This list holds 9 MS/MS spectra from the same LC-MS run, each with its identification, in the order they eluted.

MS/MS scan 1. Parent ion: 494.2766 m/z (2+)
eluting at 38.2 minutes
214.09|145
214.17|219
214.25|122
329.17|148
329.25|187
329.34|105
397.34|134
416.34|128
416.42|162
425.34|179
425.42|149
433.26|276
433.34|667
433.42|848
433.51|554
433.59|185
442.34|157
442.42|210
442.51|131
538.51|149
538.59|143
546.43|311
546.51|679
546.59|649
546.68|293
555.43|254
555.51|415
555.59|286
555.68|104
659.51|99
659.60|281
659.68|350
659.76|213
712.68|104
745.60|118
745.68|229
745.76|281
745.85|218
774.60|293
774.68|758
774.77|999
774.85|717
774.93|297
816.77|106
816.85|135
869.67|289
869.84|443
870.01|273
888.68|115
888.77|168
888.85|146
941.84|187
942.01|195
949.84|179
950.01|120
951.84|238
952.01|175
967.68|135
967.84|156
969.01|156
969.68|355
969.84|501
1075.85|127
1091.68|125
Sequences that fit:
1. VNDLITANK [0.90]
Matched intensity: 26%
Peak annotations: 774.77: y7 | 433.42: y4 | 546.51: y5 | 555.51: b5 | 659.68: y6 | 214.17: b2 | 442.42: b4 | 329.25: b3 | 425.34: b4-NH3 | 888.77: y8 | 416.42: y4-NH3 | 538.51: b5-NH3

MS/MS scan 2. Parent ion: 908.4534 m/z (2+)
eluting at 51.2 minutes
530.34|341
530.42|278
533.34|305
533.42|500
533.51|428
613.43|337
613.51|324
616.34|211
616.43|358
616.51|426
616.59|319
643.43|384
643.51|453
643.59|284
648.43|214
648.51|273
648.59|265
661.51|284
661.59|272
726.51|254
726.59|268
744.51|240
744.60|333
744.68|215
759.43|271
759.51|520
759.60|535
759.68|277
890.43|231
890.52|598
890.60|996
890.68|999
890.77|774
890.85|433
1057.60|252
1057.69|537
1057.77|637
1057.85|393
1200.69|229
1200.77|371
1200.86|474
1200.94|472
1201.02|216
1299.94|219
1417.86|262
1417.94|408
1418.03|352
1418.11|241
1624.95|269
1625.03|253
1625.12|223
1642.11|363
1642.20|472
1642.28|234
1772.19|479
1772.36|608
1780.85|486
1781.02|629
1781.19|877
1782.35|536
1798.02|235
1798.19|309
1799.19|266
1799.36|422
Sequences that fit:
1. RIETMQPGSAEVNVER [0.90]
Matched intensity: 15%
Peak annotations: 1057.77: y10 | 759.60: b6 | 1200.86: b11 | 1642.20: b15 | 616.51: y5 | 1417.94: y13 | 613.51: b5-H2O | 1624.95: b15-NH3 | 1299.94: b12

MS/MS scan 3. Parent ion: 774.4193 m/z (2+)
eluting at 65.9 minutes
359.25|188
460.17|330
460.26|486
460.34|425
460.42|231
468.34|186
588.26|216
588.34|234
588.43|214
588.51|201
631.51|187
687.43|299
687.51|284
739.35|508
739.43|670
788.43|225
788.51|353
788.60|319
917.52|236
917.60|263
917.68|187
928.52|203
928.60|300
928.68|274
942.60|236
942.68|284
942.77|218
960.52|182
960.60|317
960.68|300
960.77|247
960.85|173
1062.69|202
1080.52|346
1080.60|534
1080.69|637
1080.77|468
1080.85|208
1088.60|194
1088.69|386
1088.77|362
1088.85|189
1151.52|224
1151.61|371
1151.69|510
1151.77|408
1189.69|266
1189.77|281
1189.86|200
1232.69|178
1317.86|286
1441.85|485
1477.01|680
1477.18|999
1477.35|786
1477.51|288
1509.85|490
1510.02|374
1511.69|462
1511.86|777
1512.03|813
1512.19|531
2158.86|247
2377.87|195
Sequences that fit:
1. VIAIAYETVQTPDK [0.90]
Matched intensity: 23%
Peak annotations: 1080.69: y9 | 1151.69: y10 | 460.26: y4 | 1088.69: b10 | 788.51: y7 | 960.60: b9 | 687.43: y6 | 1317.86: y12-H2O | 942.68: b9-H2O | 1189.77: b11 | 917.60: y8 | 588.34: y5 | 1062.69: y9-H2O | 359.25: y3 | 631.51: b6 | 468.34: b5

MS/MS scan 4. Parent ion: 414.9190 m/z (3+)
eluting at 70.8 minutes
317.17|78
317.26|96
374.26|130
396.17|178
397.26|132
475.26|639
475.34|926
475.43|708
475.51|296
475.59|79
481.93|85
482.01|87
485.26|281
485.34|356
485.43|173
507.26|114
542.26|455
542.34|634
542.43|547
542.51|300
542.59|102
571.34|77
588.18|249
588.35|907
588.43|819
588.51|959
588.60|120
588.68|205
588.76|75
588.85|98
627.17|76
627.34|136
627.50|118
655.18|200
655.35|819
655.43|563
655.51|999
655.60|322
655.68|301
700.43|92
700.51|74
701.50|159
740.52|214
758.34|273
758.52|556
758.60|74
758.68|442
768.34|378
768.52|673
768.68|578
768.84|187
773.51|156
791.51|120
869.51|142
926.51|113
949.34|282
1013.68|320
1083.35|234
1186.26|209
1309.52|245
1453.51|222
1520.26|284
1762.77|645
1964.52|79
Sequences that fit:
1. KGDAIGLITNLK [0.90]
Matched intensity: 29%
Peak annotations: 655.51: b7 | 588.51: y5 | 475.34: y4 | 768.52: b8 | 542.34: b6 | 758.52: y7 | 485.34: b5 | 740.52: y7-H2O or a8 | 701.50: y6 | 869.51: b9 | 374.26: y3 | 571.34: y5-NH3

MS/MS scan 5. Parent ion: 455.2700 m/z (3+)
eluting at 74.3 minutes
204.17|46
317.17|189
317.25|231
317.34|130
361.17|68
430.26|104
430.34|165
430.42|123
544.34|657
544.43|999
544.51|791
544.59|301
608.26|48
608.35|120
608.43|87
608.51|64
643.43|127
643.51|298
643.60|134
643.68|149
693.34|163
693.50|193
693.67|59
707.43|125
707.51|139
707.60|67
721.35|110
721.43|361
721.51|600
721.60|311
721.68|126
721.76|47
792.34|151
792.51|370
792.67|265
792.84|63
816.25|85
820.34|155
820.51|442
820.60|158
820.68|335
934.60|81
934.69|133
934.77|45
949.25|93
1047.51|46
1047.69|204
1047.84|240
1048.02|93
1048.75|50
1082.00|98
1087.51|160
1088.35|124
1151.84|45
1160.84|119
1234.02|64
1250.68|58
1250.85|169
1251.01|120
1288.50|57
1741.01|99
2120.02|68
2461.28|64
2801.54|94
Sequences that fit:
1. IVHEELVNILGK [0.99]
Matched intensity: 32%
Peak annotations: 544.43: y5 | 721.51: b6 | 820.51: b7 | 643.51: y6 | 1047.84: b9 | 317.25: y3 | 1250.85: y11 | 430.34: y4 | 934.69: b8 | 608.35: b5 | 1160.84: b10 | 361.17: b6++ | 204.17: y2 | 1151.84: y10

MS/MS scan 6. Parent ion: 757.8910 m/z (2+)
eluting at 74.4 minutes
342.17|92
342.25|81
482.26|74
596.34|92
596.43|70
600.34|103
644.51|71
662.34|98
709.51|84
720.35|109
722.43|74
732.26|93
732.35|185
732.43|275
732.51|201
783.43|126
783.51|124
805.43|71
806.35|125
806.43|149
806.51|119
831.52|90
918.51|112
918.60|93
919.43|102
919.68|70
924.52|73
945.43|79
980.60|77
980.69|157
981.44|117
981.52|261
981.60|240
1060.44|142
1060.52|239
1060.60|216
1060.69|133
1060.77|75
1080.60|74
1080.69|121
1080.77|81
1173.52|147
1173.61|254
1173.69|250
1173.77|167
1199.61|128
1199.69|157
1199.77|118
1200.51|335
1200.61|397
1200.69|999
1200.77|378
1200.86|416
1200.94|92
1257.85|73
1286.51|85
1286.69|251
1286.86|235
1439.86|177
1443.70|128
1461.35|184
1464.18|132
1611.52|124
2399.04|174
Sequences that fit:
1. DIILDNVSYTYAK [0.90]
Matched intensity: 14%
Peak annotations: 732.43: y6 | 1173.61: y10 | 1286.69: y11 | 1060.52: y9 | 783.43: b7 | 342.17: b3 | 831.52: y7 | 945.43: y8 | 482.26: y4

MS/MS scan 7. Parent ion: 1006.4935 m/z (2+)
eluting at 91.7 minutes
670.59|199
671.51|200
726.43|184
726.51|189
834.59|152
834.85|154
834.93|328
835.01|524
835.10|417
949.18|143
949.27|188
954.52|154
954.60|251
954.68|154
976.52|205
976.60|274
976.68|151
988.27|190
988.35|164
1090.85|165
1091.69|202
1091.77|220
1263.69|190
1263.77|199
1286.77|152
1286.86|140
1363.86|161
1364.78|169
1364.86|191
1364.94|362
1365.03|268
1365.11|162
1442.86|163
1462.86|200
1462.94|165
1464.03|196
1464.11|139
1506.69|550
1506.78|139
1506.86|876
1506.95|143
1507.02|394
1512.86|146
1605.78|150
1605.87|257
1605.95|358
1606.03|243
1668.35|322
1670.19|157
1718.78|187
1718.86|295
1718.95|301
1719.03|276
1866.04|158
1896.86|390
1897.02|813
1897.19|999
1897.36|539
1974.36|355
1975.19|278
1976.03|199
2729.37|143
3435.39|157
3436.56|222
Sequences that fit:
1. DLDRPEFMSTANEVLFK [0.99]
Matched intensity: 27%
Peak annotations: 1897.19: y16 | 1506.86: b13 | 835.01: y14++ | 1605.95: b14 | 1718.95: b15 | 976.60: a8 | 1091.77: b9 | 1263.77: b11 | 726.51: b6 | 949.27: y16++ | 1866.04: b16 | 1286.77: y11 | 1512.86: y13

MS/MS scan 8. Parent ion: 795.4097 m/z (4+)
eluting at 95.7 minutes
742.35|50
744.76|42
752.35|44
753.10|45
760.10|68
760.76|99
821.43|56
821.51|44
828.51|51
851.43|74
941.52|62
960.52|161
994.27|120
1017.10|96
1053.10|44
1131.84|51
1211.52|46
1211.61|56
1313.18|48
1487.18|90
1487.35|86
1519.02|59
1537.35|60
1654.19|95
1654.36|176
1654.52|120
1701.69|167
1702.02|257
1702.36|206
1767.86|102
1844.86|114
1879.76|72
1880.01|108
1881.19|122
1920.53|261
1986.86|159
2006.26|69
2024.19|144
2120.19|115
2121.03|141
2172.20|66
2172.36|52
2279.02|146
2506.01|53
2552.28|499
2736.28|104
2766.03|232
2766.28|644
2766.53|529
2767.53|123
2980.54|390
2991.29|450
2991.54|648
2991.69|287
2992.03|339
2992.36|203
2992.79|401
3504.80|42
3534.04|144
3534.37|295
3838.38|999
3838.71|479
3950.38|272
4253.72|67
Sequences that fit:
1. VVLGHHVTSESGSGLVHIASGFGEDDFLIAK [0.90]
Matched intensity: 10%
Peak annotations: 2980.54: y29 | 2121.03: y21 iso1 | 994.27: y29+++ | 2120.19: y21 | 1017.10: y20++ | 2172.20: b22 | 821.43: y7 | 1211.61: y11 | 742.35: b7

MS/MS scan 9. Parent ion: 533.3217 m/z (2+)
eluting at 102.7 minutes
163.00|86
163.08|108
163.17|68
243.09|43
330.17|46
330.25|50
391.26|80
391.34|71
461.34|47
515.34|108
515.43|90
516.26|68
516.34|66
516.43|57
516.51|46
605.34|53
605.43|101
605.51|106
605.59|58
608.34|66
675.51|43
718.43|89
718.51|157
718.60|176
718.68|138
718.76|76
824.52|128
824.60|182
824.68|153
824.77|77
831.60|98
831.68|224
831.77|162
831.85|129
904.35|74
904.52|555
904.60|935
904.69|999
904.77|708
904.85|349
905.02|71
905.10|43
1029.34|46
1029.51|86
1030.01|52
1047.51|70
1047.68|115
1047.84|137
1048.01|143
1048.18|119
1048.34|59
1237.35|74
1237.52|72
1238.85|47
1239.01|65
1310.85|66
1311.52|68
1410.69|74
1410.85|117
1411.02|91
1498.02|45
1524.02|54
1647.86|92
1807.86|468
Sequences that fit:
1. FSIITLFPK [0.90]
Matched intensity: 8%
Peak annotations: 831.68: y7 | 718.60: y6 | 605.51: y5 | 391.26: y3 | 330.25: b3-H2O | 461.34: b4 | 675.51: b6

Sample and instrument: Species in the dataset: Mycoplasmoides genitalium G37 and Mycoplasma mycoides subsp. capri str. GM12. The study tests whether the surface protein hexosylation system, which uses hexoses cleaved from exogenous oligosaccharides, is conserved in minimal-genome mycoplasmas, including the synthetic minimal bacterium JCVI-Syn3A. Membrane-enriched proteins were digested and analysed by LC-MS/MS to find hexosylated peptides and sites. Sample conditions: strain: JCVI-Syn3A; material: membrane-enriched cell fraction; genotype: synthetic minimal genome; medium: SP4 medium with 3 mg/mL maltose; time: stationary phase; extract: trypsin/Lys-C digest, C18 cleanup. enzyme=trypsin. Run on LTQ Orbitrap Velos Pro. Low-resolution MS/MS; allow 0.5 m/z on fragment masses.